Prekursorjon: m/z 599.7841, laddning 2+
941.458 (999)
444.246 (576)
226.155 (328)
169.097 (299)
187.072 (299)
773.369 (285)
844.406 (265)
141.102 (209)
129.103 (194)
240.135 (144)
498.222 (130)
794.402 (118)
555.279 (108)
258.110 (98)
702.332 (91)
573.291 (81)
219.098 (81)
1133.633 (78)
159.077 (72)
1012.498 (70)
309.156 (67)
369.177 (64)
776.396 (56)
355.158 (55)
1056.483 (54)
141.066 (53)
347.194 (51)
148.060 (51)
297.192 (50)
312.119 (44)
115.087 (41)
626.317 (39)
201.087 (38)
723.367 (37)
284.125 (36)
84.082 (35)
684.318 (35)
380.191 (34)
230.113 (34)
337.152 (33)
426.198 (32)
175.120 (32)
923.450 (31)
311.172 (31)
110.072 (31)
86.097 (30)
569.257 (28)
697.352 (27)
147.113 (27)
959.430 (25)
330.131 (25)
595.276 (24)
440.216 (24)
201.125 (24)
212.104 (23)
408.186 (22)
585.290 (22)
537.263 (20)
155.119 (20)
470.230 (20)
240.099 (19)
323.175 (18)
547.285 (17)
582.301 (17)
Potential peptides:
1. ADAPAAEEPKAE - very high, 99%
Mods: none; Formula: C50H79N13O21; Calculated mass: 1197.5513 Da; Mass error: +1.9 ppm; Matched intensity: 80%; Source protein: 14-3-3 domain-containing protein (SMACR_00625, A0A8S8ZRF9); Species: Sordaria macrospora
What each peak is: imm. K-NH3 = 84.082, int. AP-CO = 141.102, y1 = 148.060, a2 = 159.077, int. AP = 169.097, b2 = 187.072, y2-H2O = 201.087, y2 = 219.098, int. PK = 226.155, a3 = 230.113, b3-H2O = 240.099, int. APA = 240.135, b3 = 258.110, int. DAP = 284.125, int. PKA = 297.192, int. APAA = 311.172, int. AEE-H2O = 312.119, int. AEE = 330.131, b4-H2O = 337.152, y3 = 347.194, b4 = 355.158, int. PAAE = 369.177, b5-H2O = 408.186, b5 = 426.198, y4 = 444.246, int. PAAEE = 498.222, y5-H2O = 555.279, y5 = 573.291, int. PAAEEP = 595.276, y6-H2O = 684.318, y6 = 702.332, y7 = 773.369, y8 = 844.406, y9-H2O = 923.450, y9 = 941.458, y10 = 1012.498

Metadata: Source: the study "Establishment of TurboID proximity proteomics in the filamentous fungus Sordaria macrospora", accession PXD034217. This sample is of Sordaria macrospora origin. Sample conditions: material: mycelium; medium: Sordaria Westergaard's medium with 50 nM biotin and 40 mg/L arginine; time: 4 days growth; treatment: biotin boost 10 µM, 30 min; extract: biotin affinity purification (Strep-Tactin). Protease used: trypsin. The measurements were made on Q Exactive HF. The peak lists were processed by MaxQuant, which moves fragments of known charge to their 1+ m/z.